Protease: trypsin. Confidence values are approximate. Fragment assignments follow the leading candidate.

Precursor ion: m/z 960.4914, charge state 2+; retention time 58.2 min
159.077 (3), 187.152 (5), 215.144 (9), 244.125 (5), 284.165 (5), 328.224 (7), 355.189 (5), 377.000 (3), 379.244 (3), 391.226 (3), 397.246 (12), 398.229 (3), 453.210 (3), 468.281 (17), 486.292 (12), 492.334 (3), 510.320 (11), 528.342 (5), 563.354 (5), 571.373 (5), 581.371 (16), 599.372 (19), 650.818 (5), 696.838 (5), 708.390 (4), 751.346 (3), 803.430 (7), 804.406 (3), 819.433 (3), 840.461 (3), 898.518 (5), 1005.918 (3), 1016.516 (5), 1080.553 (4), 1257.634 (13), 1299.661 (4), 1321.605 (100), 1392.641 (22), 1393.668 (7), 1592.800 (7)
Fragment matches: {"391.226": "y3+ +PFK", "1080.553": "y9+", "1321.605": "y12+ +PGS", "1392.641": "y13+ +A", "696.838": "y13++", "1592.800": "y15+ +SL", "215.144": "b2+ +TL", "328.224": "b3+ +I", "528.342": "b5+ +SL", "599.372": "b6+ +A", "840.461": "b9+ +PGS", "1016.516": "y9-CH4SO+", "1257.634": "y12-CH4SO+", "397.246": "b4-H2O+", "510.320": "b5-H2O+", "581.371": "b6-H2O+", "453.210": "internal PGSPN"}
Peptide call: TLISLAPGSPNPSM[+15.9949]FPFK (probable)
Formula: C89H138N20O25S
Precursor error: -9.4 ppm
Share of listed intensity explained: 66%
Backbone bonds with an ion: 6 of 17
Neutral mass: 1918.968 Da
Stretches of unproven order: T1-L2, S4-L5, P7-S9, P10-F15, P16-K18